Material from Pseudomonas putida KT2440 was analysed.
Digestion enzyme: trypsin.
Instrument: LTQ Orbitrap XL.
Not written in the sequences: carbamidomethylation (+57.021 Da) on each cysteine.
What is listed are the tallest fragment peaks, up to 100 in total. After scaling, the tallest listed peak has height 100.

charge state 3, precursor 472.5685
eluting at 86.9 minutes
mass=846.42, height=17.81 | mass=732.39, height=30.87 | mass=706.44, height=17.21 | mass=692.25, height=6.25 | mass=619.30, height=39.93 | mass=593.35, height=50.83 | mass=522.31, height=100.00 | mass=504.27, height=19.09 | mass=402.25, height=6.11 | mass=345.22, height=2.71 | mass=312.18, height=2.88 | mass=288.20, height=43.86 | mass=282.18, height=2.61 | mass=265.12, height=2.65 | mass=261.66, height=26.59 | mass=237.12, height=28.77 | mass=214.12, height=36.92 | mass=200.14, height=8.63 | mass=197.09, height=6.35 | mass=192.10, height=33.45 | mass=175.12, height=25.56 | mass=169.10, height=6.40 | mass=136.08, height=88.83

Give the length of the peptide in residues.
Residue count: 13.

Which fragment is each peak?
y1 +R at 175.12, y2 +H at 312.18, y4 +PL at 522.31, y4++ at 261.66, y5 +A at 593.35, y6 +L at 706.44, b2 +YT at 265.12, b7-H2O at 692.25, a2 at 237.12, internal AP at 169.10, internal LAP at 282.18, Y immonium at 136.08

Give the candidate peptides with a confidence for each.
YTGSDDALAPLHR, probability 99%